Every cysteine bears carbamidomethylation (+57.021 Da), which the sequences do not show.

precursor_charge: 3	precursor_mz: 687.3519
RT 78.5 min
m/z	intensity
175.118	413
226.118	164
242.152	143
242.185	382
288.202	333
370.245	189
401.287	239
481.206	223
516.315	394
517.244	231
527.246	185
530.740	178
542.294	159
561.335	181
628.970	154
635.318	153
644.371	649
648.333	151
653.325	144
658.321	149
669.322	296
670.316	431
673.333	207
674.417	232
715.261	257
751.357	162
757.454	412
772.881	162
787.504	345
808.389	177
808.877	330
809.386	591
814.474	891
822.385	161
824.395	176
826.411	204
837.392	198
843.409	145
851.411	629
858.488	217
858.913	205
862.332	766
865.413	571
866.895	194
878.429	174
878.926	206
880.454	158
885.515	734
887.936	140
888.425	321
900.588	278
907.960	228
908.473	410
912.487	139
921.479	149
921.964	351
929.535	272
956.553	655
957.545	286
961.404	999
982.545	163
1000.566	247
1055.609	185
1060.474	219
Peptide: LKQEYFVVAATLQDIIR, carrying an iron(III) ion in place of three protons (+52.911 Da) at an undetermined site [90%]
Neutral mass: 2059.034 Da
Peaks accounted for: 175.118 -> y1 | 288.202 -> y2 | 401.287 -> y3 | 516.315 -> y4 | 644.371 -> y5 | 757.454 -> y6 | 858.488 -> y7 | 929.535 -> y8 | 1000.566 -> y9 | 242.185 -> b2 | 370.245 -> b3 | 715.261 -> b5 | 862.332 -> b6 | 961.404 -> b7 | 481.206 -> b7++ | 1060.474 -> b8 | 530.740 -> b8++ | 772.881 -> b13++ | 837.392 -> y14-NH3++ | 878.429 -> b15-NH3++ | 242.152 -> internal-VAA | 878.926 -> b15-NH3++ 13C

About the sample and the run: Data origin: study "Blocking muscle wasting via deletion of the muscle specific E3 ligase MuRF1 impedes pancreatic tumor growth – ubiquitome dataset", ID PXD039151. Source organism: Mus musculus. The sample: material: tibialis anterior muscle (pooled); extract: diGly (K-ε-GG) ubiquitin remnant peptide enrichment. Cleavage enzyme: trypsin. Fragmentation: HCD; instrument: Orbitrap Fusion Lumos.